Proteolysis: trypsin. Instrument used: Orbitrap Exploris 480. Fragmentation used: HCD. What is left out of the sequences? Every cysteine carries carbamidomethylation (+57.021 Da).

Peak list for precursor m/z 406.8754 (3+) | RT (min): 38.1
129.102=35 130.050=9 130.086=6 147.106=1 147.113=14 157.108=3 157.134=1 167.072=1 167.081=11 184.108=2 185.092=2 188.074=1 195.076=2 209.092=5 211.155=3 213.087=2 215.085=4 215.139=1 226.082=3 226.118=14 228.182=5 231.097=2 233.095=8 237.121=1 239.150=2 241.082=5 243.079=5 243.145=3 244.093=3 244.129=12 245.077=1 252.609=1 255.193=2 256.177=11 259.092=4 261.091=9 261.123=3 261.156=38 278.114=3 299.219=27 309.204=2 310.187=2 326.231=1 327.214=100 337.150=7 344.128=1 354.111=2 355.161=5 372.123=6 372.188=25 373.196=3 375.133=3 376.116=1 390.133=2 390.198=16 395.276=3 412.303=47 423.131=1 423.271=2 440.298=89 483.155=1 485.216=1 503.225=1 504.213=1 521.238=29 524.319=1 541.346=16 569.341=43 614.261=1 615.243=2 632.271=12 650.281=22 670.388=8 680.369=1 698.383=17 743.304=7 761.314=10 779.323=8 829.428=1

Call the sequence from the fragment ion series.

In neutral form, the 3+ precursor at m/z 406.8754 has a mass of 1217.604 Da.

y ions read from the C-terminal end; the starting point is water plus a proton (19.018):
y1 147.113: +128.095 = K
y2 261.156: +114.043 = N
y3 390.198: +129.042 = E
y4 521.238: +131.040 = M
y5 650.281: +129.043 = E
y6 779.323: +129.042 = E
From the final y ion to the full peptide (MH+): 439.29 = an open gap

Take a proton (1.007) as the start and read the b series from the N-terminus:
b2 256.177: +255.170 = a gap consistent with R + V
b3 327.214: +71.037 = A
b4 440.298: +113.084 = L/I
b5 569.341: +129.043 = E
b6 698.383: +129.042 = E
b7 829.428: +131.045 = M
MH+ less water exceeds the last b ion by 371.17, corresponding to an open gap

Reading, N- to C-terminus: <255.170>ALEEMENK (unresolved stretches are given as masses). Mass does not tell L from I, so L stands for either.

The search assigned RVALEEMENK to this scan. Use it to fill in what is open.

RV accounts for the 255.170 gap (calc. 255.170).
Peptide mass: 1217.607 Da (calculated).

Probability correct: 99%
Assignments: 147.113 (y1+) | 261.156 (y2+) | 390.198 (y3+) | 521.238 (y4+) | 261.123 (y4++) | 650.281 (y5+) | 779.323 (y6+) | 256.177 (b2+) | 327.214 (b3+) | 440.298 (b4+) | 569.341 (b5+) | 698.383 (b6+) | 829.428 (b7+) | 129.102 (y1-H2O+) | 130.086 (y1-NH3+) | 243.145 (y2-H2O+) | 244.129 (y2-NH3+) | 372.188 (y3-H2O+) | 503.225 (y4-H2O+) | 504.213 (y4-NH3+) | 252.609 (y4-NH3++) | 632.271 (y5-H2O+) | 761.314 (y6-H2O+) | 239.150 (b2-NH3+) | 309.204 (b3-H2O+) | 310.187 (b3-NH3+) | 423.271 (b4-NH3+) | 680.369 (b6-H2O+) | 228.182 (a2+) | 299.219 (a3+) | 412.303 (a4+) | 541.346 (a5+) | 670.388 (a6+) | 226.082 (int(EN-H2O)) | 231.097 (int(EE-CO)) | 233.095 (int(EM-CO)) | 241.082 (int(EE-H2O)) | 243.079 (int(EM-H2O)) | 244.093 (int(EN)) | 259.092 (int(EE)) | 261.091 (int(EM)) | 372.123 (int(EEM-H2O)) | 375.133 (int(MEN)) | 390.133 (int(EEM))